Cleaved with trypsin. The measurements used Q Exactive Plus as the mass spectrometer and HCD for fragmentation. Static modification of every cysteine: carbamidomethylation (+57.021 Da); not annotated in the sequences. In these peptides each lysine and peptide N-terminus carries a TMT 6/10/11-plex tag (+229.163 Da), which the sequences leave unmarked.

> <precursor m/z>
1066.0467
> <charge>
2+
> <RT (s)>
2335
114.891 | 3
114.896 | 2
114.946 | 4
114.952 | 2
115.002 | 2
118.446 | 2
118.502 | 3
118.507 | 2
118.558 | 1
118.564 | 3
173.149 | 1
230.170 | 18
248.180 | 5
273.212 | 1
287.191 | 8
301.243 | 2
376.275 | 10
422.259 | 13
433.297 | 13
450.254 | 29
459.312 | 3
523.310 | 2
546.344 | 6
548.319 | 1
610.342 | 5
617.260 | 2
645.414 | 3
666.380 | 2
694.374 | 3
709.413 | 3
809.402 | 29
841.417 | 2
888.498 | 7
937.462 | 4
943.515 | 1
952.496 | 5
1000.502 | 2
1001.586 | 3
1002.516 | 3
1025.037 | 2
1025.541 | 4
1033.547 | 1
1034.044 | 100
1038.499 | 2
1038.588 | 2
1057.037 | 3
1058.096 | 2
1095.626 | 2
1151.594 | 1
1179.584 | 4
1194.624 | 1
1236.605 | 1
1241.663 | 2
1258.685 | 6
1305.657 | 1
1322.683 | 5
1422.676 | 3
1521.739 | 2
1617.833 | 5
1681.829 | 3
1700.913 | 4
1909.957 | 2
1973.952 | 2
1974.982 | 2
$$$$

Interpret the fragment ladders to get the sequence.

The precursor appears at m/z 1066.0467 with charge 2+; its neutral mass is 2130.079 Da.

y series from the C-terminal end, starting value H2O + H+ (19.018):
y1 376.275: +357.257 = K(+229.16)
y2 523.310: +147.035 = M(+15.99)
y3 610.342: +87.032 = S
y4 709.413: +99.071 = V
y? 952.496: +243.083 = possibly D + Q, or E + N, or G + W
y? 1194.624: +242.128 = possibly E + L/I
y? 1322.683: +128.059 = Q
y? 1681.829: +359.146 = a gap, left open
From the final y ion to the whole peptide (MH+): 449.26 = possibly G + Y, after taking off the terminal +229.16

The b series is read from the N-terminus and starts from a proton (1.007):
b1 287.191: +286.184 = G with the terminal +229.16
b2 450.254: +163.063 = Y
b4 694.374: +244.120 = possibly F + P, or L/I + M
b5 809.402: +115.028 = D
b6 937.462: +128.060 = Q
b8 1179.584: +242.122 = possibly E + L/I
b9 1236.605: +57.021 = G
b? 1422.676: +186.071 = possibly W, or A + D, or E + G
b? 1521.739: +99.063 = V
(MH+ - H2O) less the final b ion: 591.34 = a gap, left open

Result: GY<244.120>DQ<242.122>G<186.071>VSM[Oxidation]K, incomplete where a mass is shown.

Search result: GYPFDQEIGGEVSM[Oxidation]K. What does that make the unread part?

Gap 244.120 -> PF (244.121)
Gap 242.122 -> EI (242.127)
Gap 186.071 -> GE (186.064)
Whole peptide: calculated 2130.071 Da, measured 2130.079.

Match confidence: 0.99
Labelled peaks:
230.170 → whole tag
287.191 → b1
376.275 → y1
422.259 → a2
450.254 → b2
459.312 → y2-CH4SO
523.310 → y2
546.344 → y3-CH4SO
610.342 → y3
617.260 → PFDQE internal
645.414 → y4-CH4SO
666.380 → a4
694.374 → b4
709.413 → y4
809.402 → b5
841.417 → y13^2
888.498 → y7-CH4SO
937.462 → b6
952.496 → y7
1001.586 → y8-CH4SO
1034.044 → parent-CH4SO^2
1057.037 → parent-H2O^2
1151.594 → a8
1179.584 → b8
1194.624 → y9
1236.605 → b9
1258.685 → y10-CH4SO
1305.657 → y10-NH3
1322.683 → y10
1422.676 → b11
1521.739 → b12
1617.833 → y13-CH4SO
1681.829 → y13